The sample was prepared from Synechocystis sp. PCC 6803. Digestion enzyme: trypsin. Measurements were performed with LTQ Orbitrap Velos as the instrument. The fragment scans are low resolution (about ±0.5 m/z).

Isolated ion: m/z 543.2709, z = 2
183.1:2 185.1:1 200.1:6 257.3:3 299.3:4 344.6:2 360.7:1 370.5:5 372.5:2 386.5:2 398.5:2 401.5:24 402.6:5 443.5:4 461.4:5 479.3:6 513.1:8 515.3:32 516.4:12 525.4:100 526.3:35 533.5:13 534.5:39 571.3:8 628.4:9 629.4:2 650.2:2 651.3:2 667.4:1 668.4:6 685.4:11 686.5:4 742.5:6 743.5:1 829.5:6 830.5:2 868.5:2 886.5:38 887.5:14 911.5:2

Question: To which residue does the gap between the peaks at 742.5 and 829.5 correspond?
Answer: The spacing comes out at 87.0. That corresponds to serine (S), residue mass 87.0.

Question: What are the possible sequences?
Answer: AQGSNINPER [99%]

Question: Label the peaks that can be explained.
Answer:
183.1 b2-17
200.1 b2
257.3 b3
515.3 y4
516.4 y4 isotope
534.5 precursor-18^2+
571.3 b6
628.4 y5
629.4 y5 isotope
667.4 b7-18
668.4 b7-17
685.4 b7
686.5 b7 isotope
742.5 y6
743.5 y6 isotope
829.5 y7
830.5 y7 isotope
886.5 y8
887.5 y8 isotope
911.5 b9

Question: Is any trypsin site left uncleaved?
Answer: None present.

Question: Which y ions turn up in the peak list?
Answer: y4, y5, y6, y7 and y8.

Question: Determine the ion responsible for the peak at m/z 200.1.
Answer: m/z 200.1 corresponds to b2, i.e. the first 2 residues (AQ), charge 1+.